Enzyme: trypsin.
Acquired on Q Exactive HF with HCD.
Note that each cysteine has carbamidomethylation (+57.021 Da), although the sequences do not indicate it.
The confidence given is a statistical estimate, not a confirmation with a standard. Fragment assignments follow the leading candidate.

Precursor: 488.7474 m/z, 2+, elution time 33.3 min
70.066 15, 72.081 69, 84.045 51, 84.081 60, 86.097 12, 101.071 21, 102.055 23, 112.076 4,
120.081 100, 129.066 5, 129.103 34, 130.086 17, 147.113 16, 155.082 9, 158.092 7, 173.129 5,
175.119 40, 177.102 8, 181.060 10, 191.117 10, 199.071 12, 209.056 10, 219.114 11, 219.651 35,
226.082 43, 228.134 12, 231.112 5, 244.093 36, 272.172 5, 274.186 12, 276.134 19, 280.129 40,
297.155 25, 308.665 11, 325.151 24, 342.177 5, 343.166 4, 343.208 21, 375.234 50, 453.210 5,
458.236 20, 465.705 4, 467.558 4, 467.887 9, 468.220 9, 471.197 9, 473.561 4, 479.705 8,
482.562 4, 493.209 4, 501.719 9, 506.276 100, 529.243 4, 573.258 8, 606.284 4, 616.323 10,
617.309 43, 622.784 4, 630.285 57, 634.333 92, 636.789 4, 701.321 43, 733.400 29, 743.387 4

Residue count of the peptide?
Number of residues: 8.

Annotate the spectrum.
- y1+ +R, 175.119
- y2+ +V, 274.186
- y3+ +T, 375.234
- y4+ +M, 506.276
- y5+ +Q, 634.333
- y6+ +V, 733.400
- b2+ +EN, 244.093
- y1-NH3+, 158.092
- y5-H2O+, 616.323
- y5-NH3+, 617.309
- y5-H2O++, 308.665
- b2-H2O+, 226.082
- b3-H2O+, 325.151
- b4-H2O+, 453.210
- a1+, 102.055
- VQ internal, 228.134
- NVQ internal, 342.177
- V immonium, 72.081
- E-H2O immonium, 84.045
- Q immonium, 101.071

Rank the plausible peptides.
- ENVQMTVR (almost certain)